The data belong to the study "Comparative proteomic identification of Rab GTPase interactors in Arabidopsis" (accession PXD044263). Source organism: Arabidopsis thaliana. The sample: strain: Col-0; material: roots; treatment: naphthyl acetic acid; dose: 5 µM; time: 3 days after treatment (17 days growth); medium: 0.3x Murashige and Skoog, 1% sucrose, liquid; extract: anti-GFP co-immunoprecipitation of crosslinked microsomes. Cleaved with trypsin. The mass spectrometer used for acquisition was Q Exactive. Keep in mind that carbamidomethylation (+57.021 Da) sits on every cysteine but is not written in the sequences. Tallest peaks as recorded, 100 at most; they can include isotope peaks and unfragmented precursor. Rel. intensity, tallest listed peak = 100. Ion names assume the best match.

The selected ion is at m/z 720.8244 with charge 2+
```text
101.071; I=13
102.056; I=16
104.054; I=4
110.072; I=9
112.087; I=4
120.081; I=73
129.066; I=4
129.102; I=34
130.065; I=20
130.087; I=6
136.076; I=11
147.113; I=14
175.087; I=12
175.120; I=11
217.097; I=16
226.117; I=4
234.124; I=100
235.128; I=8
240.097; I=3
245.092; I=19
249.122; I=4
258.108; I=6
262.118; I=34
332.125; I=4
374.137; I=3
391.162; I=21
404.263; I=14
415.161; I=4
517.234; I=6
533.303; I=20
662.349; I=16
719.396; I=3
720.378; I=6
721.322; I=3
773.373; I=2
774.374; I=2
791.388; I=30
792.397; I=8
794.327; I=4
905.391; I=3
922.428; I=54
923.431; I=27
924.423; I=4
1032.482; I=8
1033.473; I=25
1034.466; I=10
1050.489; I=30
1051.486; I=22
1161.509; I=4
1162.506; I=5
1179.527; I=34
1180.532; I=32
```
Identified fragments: y1 +K = 147.11, y3 +RT = 404.26, y4 +E = 533.30, y5 +E = 662.35, y6 +E = 791.39, y7 +M = 922.43, y8 +Q = 1050.49, y9 +E = 1179.53, b2 +NF = 262.12, b3 +E = 391.16, y1-H2O = 129.10, y1-NH3 = 130.09, y6-H2O = 773.37, y7-NH3 = 905.39, y8-H2O = 1032.48, y8-NH3 = 1033.47, y8-NH3++ = 517.23, y9-H2O = 1161.51, y9-NH3 = 1162.51, b2-NH3 = 245.09, b3-NH3 = 374.14, a2 = 234.12, EQ-H2O internal = 240.10, EQ internal = 258.11, imm. Q = 101.07, imm. E = 102.06, imm. M = 104.05, imm. R-NH3 = 112.09, imm. F = 120.08, a2 M+1 = 235.13, y6-H2O M+1 = 774.37, y6 M+1 = 792.40, y7 M+1 = 923.43, y8 M+1 = 1051.49, y9 M+1 = 1180.53
What it could be:
1. NFEQMEEERTK [0.99]
Matched intensity: 84%; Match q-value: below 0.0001; Order not shown by the fragments: N1-F2, R9-T10